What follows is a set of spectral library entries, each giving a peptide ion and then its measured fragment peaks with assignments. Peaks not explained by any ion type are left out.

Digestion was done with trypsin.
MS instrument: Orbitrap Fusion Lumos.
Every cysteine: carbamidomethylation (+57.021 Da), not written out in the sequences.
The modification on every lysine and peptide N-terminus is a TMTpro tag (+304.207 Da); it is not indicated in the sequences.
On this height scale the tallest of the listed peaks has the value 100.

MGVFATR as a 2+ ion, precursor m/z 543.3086
120.0806,45.8 "immonium F"
175.1185,68.1 "y1"
259.1395,25.0 "y2-NH3"
276.1660,20.4 "y2"
304.1655,11.8 "GVF internal"
305.2144,32.4 "intact tag"
330.1761,13.5 "y3-NH3"
347.2041,9.4 "y3"
408.2593,12.8 "a1"
436.2521,34.2 "b1"
477.2431,15.1 "y4-NH3"
493.2745,34.5 "b2"
592.3436,100.0 "b3"
650.3619,37.2 "y6"
739.4133,56.4 "b4"
810.4461,41.2 "b5"
Confidence: firm, 99%

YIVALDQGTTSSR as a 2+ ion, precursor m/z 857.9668
175.1188,5.8 "y1"
245.1247,1.4 "y2-NH3"
262.1513,1.6 "y2"
305.2138,10.5 "intact tag"
332.1566,2.8 "y3-NH3"
349.1840,3.0 "y3"
433.2024,3.8 "y4-NH3"
440.2825,18.2 "a1"
450.2277,3.6 "y4"
468.2773,51.1 "b1"
551.2787,1.9 "y5"
553.3661,5.7 "a2"
581.3613,31.9 "b2"
591.2716,1.5 "y6-NH3"
608.2993,5.3 "y6"
652.4370,3.5 "a3"
680.4297,25.9 "b3"
718.3467,7.9 "y7-H2O"
719.3317,9.0 "y7-NH3"
736.3575,100.0 "y7"
751.4664,24.5 "b4"
834.3564,2.5 "y8-NH3"
848.9620,12.0 "precursor-H2O++"
851.3835,9.5 "y8"
864.5508,9.5 "b5"
964.4684,11.4 "y9"
979.5780,24.9 "b6"
1035.5043,27.1 "y10"
1107.6375,2.7 "b7"
1116.5637,1.8 "y11-H2O"
1134.5729,30.2 "y11"
1164.6552,2.6 "b8"
1229.6440,2.2 "y12-H2O"
1247.6591,28.2 "y12"
1265.7140,1.3 "b9"
Confidence: firm, 99%

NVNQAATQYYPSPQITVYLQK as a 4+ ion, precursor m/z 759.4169
136.0754,28.5 "immonium Y"
226.1180,48.5 "PQ internal"
230.1129,12.6 "TQ internal"
243.1087,5.6 "NQ internal"
290.1923,7.2 "y2++"
305.2132,14.3 "intact tag"
339.2014,27.3 "PQI internal"
393.1762,7.8 "TQY internal"
410.2024,28.7 "PSPQ internal"
419.2564,36.5 "b1"
451.3191,92.4 "y1"
518.3247,36.8 "b2"
523.2856,21.1 "PSPQI internal"
562.3501,28.7 "y2-NH3"
579.3771,100.0 "y2"
624.3356,9.5 "PSPQIT internal"
632.3673,42.8 "b3"
692.4611,53.7 "y3"
697.4229,12.6 "y9++"
702.3772,7.3 "PQITVY internal"
831.4633,45.1 "b5"
855.5234,72.4 "y4"
870.9945,10.5 "y12++"
885.4758,7.2 "b6-NH3"
902.4999,35.9 "b6"
954.5939,10.7 "y5"
985.5370,8.8 "b7-H2O"
1003.5471,19.6 "b7"
1055.6375,27.1 "y6"
1103.6113,2.8 "a8"
1113.5922,4.7 "b8-H2O"
1131.6013,15.5 "b8"
1168.7206,6.6 "y7"
1276.6564,4.9 "b9-H2O"
1294.6719,10.2 "b9"
1457.7263,8.3 "b10"
Confidence: firm, 99%